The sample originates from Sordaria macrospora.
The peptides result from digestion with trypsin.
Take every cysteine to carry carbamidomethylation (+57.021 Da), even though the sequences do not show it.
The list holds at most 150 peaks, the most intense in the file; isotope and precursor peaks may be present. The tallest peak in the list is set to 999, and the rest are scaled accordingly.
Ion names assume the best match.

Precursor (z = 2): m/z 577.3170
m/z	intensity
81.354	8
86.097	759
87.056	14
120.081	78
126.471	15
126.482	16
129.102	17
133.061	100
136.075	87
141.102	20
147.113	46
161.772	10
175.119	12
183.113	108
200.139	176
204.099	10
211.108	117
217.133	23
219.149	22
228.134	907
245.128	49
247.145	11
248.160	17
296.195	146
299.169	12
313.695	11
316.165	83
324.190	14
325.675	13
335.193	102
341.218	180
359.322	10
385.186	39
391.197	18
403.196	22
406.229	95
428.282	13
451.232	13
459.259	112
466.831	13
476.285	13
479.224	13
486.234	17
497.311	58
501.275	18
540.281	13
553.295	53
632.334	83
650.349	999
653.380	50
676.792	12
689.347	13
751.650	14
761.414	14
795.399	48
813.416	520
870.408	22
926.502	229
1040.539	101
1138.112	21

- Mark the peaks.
  147.113 -> y1; 248.160 -> y2; 335.193 -> y3; 406.229 -> y4; 553.295 -> y5; 650.349 -> y6; 325.675 -> y6++; 813.416 -> y7; 926.502 -> y8; 1040.539 -> y9; 228.134 -> b2; 341.218 -> b3; 129.102 -> y1-H2O; 632.334 -> y6-H2O; 795.399 -> y7-H2O; 211.108 -> b2-NH3; 324.190 -> b3-NH3; 200.139 -> a2; 217.133 -> internal PF-CO; 245.128 -> internal PF; 316.165 -> internal PFA; 391.197 -> internal NIY; 403.196 -> internal PFAS; 86.097 -> imm. L/I; 87.056 -> imm. N; 120.081 -> imm. F; 136.075 -> imm. Y

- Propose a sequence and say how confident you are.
  INIYPFASTK (99%)